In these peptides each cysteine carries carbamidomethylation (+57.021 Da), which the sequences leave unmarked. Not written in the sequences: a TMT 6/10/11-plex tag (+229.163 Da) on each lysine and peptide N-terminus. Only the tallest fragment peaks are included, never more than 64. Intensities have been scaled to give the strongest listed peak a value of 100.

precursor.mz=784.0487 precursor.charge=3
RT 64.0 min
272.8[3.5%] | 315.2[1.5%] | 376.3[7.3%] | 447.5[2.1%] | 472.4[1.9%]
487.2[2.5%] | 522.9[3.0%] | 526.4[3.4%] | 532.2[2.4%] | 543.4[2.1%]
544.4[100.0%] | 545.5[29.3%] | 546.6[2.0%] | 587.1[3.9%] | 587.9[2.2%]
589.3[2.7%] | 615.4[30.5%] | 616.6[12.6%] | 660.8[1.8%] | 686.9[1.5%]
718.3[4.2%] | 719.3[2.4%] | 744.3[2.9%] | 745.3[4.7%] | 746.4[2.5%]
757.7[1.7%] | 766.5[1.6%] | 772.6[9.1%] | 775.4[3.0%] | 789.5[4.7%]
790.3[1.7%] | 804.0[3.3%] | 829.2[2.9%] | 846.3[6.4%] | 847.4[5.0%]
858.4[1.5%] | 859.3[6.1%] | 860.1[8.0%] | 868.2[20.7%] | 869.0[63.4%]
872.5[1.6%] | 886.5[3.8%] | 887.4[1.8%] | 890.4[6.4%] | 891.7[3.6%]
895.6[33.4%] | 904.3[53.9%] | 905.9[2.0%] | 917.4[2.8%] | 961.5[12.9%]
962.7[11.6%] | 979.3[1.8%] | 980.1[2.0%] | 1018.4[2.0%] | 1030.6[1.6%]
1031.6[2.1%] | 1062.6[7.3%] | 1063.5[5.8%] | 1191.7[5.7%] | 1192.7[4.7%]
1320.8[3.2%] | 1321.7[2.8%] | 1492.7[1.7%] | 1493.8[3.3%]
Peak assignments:
y3 544.4
b15++ 904.3
y4 615.4
y3 M+1 545.5
b14++ 868.2
b7 961.5
y4 M+1 616.6
y13-H2O++ 772.6
b8 1062.6
y1 376.3
b6 890.4
b14-H2O++ 859.3
b8 M+1 1063.5
b9 1191.7
b5 789.5
b9 M+1 1192.7
b4 718.3
y3++ 272.8
y3-H2O 526.4
b13++ 804.0
y5 744.3
b3 589.3
b4 M+1 719.3
y2 447.5
b5 M+1 790.3
b12 1492.7
y8 1030.6
Ranking:
  ETEEATATEEGDNEAPAK 99%
PTMs: only the fixed ones
Molecular formula: C91[13C]8H158N22[15N]2O41
Calculated mass: 2349.1225 Da
Error: +0.7 ppm
Share of listed intensity explained: 63%
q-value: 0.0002
Protein: DNA-directed RNA polymerase I subunit RPA43 (PAPYR_10513, A0ABQ8U8G3)
Position in protein: 349-366
Taxon: Paratrimastix pyriformis
Stretches of unproven order: E1-E3, G11-D12

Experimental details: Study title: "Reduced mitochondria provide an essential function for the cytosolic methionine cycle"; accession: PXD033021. The analysed material came from Paratrimastix pyriformis. The sample: material: cells; tmt channels: differential centrifugation subcellular fractions (LOPIT). Proteins were digested with trypsin. The mass spectrometer used was Orbitrap Fusion, with CID as the fragmentation method. Expect fragment mass errors of up to 0.5 m/z.